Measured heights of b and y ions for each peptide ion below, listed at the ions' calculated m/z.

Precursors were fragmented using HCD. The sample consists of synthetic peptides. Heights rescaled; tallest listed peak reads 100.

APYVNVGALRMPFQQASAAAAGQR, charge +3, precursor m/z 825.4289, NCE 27
169.097; 14% b_2
175.119; 4% y_1
332.160; 29% b_3
360.199; 12% y_3
431.229; 20% b_4
431.236; 20% y_4
502.273; 3% y_5
545.272; 13% b_5
573.310; 13% y_6
644.340; 21% b_6
644.347; 21% y_7
651.831; 4% y_13++
701.362; 4% b_7
731.379; 18% y_8
772.399; 5% b_8
795.402; 9% y_15++
802.417; 28% y_9
836.935; 5% b_15++
851.944; 15% y_16++
887.462; 11% y_17++
915.970; 100% b_17++
915.973; 100% y_18++
930.475; 11% y_10
965.507; 29% y_19++
1022.525; 84% b_20++
1022.529; 84% y_20++
1058.534; 9% y_11
1072.063; 36% y_21++
1153.595; 19% y_22++

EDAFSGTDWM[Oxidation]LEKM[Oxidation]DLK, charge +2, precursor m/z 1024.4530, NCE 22
147.113; 11% y_1
260.197; 60% y_2
316.114; 10% b_3
522.259; 11% y_4
650.354; 16% y_5
749.849; 16% y_12++
793.365; 20% y_13++
823.310; 25% b_8
866.900; 21% y_14++
902.418; 100% y_15++
951.400; 14% b_16++
1225.596; 25% y_9
1340.622; 12% y_10
1788.709; 37% b_15
1901.793; 10% b_16

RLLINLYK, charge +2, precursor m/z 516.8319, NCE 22
147.113; 75% y_1
305.705; 3% b_5++
310.176; 62% y_2
362.247; 22% b_6++
383.277; 4% b_3
423.260; 12% y_3
443.779; 3% b_7++
496.361; 14% b_4
537.303; 9% y_4
610.404; 41% b_5
723.488; 100% b_6
876.555; 7% y_7
886.551; 98% b_7

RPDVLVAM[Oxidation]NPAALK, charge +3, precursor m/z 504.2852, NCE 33
147.113; 14% y_1
250.166; 6% y_5++
254.161; 4% b_2
260.197; 8% y_2
291.174; 4% b_5++
307.187; 1% y_6++
331.234; 9% y_3
340.708; 8% b_6++
369.188; 25% b_3
376.227; 7% b_7++
380.705; 3% y_7++
402.271; 5% y_4
416.223; 3% y_8++
449.744; 2% b_8++
465.758; 1% y_9++
468.257; 60% b_4
499.324; 41% y_5
506.766; 3% b_9++
522.299; 1% y_10++
581.341; 100% b_5
590.811; 1% b_11++
613.367; 27% y_6
680.409; 41% b_6
751.446; 23% b_7
760.402; 13% y_7
831.439; 19% y_8
898.482; 4% b_8
930.508; 4% y_9
1012.524; 3% b_9